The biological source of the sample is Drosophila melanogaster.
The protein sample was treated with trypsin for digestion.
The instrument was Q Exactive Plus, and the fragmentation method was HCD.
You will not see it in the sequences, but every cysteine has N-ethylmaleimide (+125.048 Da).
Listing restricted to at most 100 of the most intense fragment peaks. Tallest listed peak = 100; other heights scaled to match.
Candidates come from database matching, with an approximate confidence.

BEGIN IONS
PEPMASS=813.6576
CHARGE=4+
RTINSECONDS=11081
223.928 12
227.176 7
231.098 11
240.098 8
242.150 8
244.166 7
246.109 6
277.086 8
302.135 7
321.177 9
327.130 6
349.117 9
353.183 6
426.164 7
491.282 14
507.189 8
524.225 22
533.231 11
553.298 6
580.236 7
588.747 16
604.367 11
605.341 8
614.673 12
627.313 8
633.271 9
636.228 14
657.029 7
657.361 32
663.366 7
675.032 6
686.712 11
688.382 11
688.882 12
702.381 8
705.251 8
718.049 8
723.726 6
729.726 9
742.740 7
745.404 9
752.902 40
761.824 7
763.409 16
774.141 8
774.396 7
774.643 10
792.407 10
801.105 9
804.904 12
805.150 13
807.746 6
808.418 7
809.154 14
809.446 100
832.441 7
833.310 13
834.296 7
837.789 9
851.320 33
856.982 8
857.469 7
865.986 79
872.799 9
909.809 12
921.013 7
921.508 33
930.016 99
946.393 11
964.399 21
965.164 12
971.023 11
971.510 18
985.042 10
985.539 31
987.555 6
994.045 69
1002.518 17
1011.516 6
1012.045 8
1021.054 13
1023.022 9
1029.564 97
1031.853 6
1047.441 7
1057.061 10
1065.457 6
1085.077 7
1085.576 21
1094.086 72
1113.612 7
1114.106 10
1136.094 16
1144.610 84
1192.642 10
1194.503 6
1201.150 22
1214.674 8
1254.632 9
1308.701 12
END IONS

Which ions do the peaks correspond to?
227.176 → LL internal
231.098 → TE internal
242.150 → QL internal
246.109 → b(3)
277.086 → M[+15.9949]E internal
302.135 → TEA internal
321.177 → y(3)
349.117 → SNM[+15.9949] internal
491.282 → y(5)
507.189 → b(5)
604.367 → y(6)
636.228 → b(6)
686.712 → y(18)+++
688.382 → y(12)++
688.882 → y(12)++ iso1
705.251 → b(7)-H2O
729.726 → y(19)+++
752.902 → y(13)++
763.409 → y(20)+++
774.141 → y(27)++++
774.396 → y(27)++++ iso1
774.643 → y(27)++++ iso2
801.105 → y(21)+++
809.154 → precursor-H2O++++
809.446 → y(14)++
833.310 → b(8)-H2O
834.296 → b(8)-NH3
851.320 → b(8)
856.982 → y(15)-H2O++
857.469 → y(15)-NH3++
865.986 → y(15)++
872.799 → y(23)+++
921.013 → y(16)-H2O++
921.508 → y(16)-NH3++
930.016 → y(16)++
946.393 → b(9)-H2O
964.399 → b(9)
985.042 → y(17)-H2O++
985.539 → y(17)-NH3++
994.045 → y(17)++
1021.054 → y(18)-NH3++
1029.564 → y(18)++
1031.853 → y(27)+++
1047.441 → b(10)-H2O
1065.457 → b(10)
1085.077 → y(19)-H2O++
1085.576 → y(19)-NH3++
1094.086 → y(19)++
1136.094 → y(20)-NH3++
1144.610 → y(20)++
1192.642 → y(21)-NH3++
1194.503 → b(11)
1201.150 → y(21)++
1308.701 → y(23)++

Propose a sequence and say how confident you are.
SASNM[+15.9949]ESQLTEAQQLLEEETRQKLGLSSK
Confidence in the match: 0.99
Could also be: -